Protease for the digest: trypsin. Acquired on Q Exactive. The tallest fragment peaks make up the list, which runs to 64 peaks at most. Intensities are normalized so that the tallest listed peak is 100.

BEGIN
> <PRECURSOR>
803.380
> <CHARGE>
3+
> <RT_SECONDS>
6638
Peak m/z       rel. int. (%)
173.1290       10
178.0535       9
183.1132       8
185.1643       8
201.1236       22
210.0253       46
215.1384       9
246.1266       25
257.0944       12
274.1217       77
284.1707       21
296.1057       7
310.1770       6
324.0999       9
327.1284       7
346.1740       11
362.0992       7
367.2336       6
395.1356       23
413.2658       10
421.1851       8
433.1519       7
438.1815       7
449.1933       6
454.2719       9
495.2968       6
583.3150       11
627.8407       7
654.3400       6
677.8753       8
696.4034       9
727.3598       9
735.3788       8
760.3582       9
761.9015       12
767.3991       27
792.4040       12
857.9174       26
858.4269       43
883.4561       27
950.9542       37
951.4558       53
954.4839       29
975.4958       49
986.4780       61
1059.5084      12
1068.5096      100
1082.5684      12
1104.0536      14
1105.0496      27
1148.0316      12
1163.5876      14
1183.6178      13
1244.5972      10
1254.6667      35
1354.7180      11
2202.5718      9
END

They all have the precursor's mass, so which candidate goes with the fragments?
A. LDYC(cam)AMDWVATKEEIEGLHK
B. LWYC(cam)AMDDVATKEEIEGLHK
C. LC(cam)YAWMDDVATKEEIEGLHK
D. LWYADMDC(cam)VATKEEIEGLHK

C. Series b and y, matched ions: 10 for A, 12 for B, 15 for C and 10 for D.

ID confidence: 99%
Assignments:
b_2: 274.1217
y_17²⁺: 986.4780
y_16²⁺ M+1: 951.4558
y_15²⁺ M+1: 858.4269
y_16²⁺: 950.9542
y_11: 1254.6667
y_8: 954.4839
y_15²⁺: 857.9174
a_2: 246.1266
int(C(cam)YA): 395.1356
y_2: 284.1707
y_10: 1183.6178
y_19²⁺: 1148.0316
y_14²⁺: 792.4040
y_9: 1082.5684
y_18-NH3²⁺: 1059.5084
y_5: 583.3150
y_4: 454.2719
y_6: 696.4034
int(YAW): 421.1851
int(MDD): 362.0992
y_11²⁺: 627.8407
int(WMD): 433.1519